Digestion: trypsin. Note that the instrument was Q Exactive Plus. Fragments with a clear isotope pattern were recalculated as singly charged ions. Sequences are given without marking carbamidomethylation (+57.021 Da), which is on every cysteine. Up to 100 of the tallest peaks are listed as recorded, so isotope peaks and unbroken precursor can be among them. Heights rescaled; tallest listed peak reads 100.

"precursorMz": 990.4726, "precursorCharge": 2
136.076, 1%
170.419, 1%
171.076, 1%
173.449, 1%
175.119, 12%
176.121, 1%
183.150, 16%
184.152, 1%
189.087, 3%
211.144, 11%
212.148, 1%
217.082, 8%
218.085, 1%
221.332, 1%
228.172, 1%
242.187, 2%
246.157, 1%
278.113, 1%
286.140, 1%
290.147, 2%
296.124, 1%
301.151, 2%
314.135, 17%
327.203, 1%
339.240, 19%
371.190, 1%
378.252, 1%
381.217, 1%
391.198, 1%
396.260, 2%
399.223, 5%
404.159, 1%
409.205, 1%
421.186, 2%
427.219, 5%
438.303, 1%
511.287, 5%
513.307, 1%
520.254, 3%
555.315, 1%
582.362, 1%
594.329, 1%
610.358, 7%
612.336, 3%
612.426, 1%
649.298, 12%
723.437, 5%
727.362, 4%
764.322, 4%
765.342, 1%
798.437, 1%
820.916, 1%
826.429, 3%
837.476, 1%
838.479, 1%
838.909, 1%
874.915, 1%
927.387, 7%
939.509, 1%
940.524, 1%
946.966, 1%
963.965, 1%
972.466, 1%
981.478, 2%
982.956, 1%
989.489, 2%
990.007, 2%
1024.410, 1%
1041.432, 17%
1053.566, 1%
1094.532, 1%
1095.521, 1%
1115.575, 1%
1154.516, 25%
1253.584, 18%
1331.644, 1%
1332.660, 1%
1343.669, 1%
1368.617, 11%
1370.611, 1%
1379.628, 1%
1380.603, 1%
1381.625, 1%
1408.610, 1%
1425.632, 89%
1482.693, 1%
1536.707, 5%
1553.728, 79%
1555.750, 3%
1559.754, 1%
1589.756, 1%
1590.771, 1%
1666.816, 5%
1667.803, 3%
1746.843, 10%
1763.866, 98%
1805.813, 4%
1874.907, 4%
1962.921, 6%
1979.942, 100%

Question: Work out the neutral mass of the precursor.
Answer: Subtract 1.00728 from the m/z and multiply the result by 2: 1978.931 Da.

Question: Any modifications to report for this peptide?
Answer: None.

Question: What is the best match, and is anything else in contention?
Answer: SEPIKGDVLNYDEVMDR
Certainty: 99%

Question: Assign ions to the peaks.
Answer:
136.076	imm. Y
175.119	y1
176.121	y1 isotope
183.150	int PI-CO
184.152	int PI-CO isotope
189.087	a2
211.144	int PI
212.148	int PI isotope
217.082	b2
218.085	b2 isotope
242.187	int IK
278.113	int NY
286.140	a3
290.147	y2
296.124	b3-H2O
301.151	int KGD
314.135	b3
327.203	int VLN
339.240	int PIK
391.198	int LNY
396.260	int PIKG
399.223	a4
404.159	y3-NH3
409.205	b4-H2O
421.186	y3
427.219	b4
511.287	int PIKGD
520.254	y4
555.315	b5
594.329	b6-H2O
610.358	int PIKGDV
612.336	b6
649.298	y5
727.362	b7
764.322	y6
798.437	a8
826.429	b8
927.387	y7
939.509	b9
946.966	y16++
1024.410	y8-NH3
1041.432	y8
1053.566	b10
1154.516	y9
1253.584	y10
1331.644	b12
1368.617	y11
1408.610	y12-NH3
1425.632	y12
1536.707	y13-NH3
1553.728	y13
1559.754	b14
1666.816	y14
1746.843	y15-NH3
1763.866	y15
1805.813	b16
1874.907	y16-H2O
1979.942	precursor

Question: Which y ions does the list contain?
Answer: y1, y2, y3, y4, y5, y6, y7, y8, y9, y10, y11, y12, y13, y14, y15 and y16.